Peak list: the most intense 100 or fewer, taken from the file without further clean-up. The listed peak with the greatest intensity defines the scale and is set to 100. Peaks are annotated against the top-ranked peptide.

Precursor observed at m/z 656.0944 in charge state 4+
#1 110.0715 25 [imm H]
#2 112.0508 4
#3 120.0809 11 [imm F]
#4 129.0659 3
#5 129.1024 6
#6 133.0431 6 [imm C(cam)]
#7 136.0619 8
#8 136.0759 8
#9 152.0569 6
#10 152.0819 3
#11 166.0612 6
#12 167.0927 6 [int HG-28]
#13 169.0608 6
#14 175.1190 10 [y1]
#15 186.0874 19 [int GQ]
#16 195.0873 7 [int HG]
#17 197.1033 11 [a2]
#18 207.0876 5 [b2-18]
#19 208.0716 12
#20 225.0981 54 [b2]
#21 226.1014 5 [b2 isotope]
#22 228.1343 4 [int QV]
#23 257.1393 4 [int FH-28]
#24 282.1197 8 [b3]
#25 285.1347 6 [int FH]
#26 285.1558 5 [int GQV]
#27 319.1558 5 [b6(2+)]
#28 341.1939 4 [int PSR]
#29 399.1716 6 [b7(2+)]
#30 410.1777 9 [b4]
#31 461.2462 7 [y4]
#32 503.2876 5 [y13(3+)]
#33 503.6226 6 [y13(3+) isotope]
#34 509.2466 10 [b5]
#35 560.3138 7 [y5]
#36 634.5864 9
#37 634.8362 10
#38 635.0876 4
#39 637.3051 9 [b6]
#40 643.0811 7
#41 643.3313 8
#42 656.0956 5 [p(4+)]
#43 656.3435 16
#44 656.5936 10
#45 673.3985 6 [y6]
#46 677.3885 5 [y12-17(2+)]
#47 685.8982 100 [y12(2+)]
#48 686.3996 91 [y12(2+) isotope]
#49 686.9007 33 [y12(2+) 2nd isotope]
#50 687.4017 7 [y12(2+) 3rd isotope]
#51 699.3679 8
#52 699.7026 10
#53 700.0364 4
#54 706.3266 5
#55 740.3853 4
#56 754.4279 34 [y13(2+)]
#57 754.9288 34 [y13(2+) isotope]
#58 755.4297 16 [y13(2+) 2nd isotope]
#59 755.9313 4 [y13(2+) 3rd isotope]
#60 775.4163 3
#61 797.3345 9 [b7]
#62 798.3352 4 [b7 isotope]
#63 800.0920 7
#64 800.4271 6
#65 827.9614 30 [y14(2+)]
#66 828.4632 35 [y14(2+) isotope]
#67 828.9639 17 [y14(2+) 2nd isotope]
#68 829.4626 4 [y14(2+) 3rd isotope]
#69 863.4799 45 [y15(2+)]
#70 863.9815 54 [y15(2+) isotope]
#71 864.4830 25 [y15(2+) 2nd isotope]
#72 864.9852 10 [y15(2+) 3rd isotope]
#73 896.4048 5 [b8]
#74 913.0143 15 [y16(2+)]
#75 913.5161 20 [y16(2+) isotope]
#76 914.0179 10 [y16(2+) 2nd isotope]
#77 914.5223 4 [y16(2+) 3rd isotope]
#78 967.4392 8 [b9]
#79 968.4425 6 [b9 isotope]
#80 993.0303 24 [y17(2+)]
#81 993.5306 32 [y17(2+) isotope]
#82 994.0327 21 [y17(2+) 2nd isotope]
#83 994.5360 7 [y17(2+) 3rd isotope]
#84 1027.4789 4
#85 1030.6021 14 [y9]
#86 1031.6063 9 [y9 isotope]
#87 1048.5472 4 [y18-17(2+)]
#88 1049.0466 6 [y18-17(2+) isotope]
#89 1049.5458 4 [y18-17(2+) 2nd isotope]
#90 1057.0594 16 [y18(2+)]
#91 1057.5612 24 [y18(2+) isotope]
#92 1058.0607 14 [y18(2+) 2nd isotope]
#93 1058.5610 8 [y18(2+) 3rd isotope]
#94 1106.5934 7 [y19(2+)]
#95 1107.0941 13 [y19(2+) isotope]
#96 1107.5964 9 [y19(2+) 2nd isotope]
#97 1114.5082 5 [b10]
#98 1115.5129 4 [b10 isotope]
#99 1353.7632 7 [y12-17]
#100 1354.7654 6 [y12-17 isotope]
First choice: SHGQVQC(cam)VAFHPSRPFLLVASQR (99%)
Elemental formula: C116H181N37O31S | Precursor error: +1.5 ppm | Explained intensity: 87% | Backbone bonds with an ion: 15 of 22 | Protein match: Ribosome biogenesis protein BOP1 (Bop1, P97452) | Residues: 564-586 | Residues the ladder does not order: S1-H2, P12-R14, P15-L17, A20-Q22

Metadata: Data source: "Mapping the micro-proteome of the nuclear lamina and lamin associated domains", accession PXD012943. The specimen is from Mus musculus. The proteins underwent trypsin digestion. MS2 spectra: HCD, acquired on LTQ Orbitrap.